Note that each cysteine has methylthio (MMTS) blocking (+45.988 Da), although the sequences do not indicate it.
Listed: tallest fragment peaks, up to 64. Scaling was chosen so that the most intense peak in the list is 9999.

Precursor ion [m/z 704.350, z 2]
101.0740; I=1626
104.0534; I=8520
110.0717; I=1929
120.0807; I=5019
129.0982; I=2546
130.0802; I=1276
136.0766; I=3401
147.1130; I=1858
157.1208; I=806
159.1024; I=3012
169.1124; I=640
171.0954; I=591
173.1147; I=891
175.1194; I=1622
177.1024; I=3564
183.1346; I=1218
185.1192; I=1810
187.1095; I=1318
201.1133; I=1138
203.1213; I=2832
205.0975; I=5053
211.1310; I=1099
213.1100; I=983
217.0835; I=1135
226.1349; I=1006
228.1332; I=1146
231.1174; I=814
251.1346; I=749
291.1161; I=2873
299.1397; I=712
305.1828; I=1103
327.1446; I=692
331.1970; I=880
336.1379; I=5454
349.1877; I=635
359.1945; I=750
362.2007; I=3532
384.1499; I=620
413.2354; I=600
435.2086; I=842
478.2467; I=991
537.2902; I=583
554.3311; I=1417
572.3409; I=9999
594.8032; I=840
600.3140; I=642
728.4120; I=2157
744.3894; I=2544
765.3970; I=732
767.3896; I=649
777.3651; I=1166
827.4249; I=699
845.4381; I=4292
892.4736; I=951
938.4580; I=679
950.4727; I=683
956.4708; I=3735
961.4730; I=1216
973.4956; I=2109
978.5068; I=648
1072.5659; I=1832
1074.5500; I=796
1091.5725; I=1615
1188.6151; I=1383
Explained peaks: y1+ +K 147.1130; y3+ +TG 305.1828; y4+ +G 362.2007; y6+ +PL 572.3409; y8+ +GD 744.3894; y9+ +T 845.4381; y10+ +Q 973.4956; y11+ +V 1072.5659; b2+ +GF 205.0975; b3+ +M 336.1379; b4+ +V 435.2086; y2-NH3+ 187.1095; y6-H2O+ 554.3311; y9-H2O+ 827.4249; y10-NH3+ 956.4708; y10-H2O++ 478.2467; a2+ 177.1024; int. MV-CO 203.1213; int. VQ 228.1332; int. MV 231.1174; imm. M 104.0534; imm. F 120.0807
Likeliest peptide: GFMVQTGDPLGTGK
How sure: 99%
Modifications: none | Cleavages seen: 9 of 13 | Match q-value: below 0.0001 | Protein: Peptidyl-prolyl cis-trans isomerase-like 3 (PPIL3, Q5ZLV2) | Position in protein: 48-61 | Taxon: Gallus gallus

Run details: The sample was obtained from Gallus gallus. Sample details: strain: specific-pathogen-free White Leghorn; material: spleen; time: 4 days post-infection. The sample was digested using trypsin. Recorded on Q Exactive.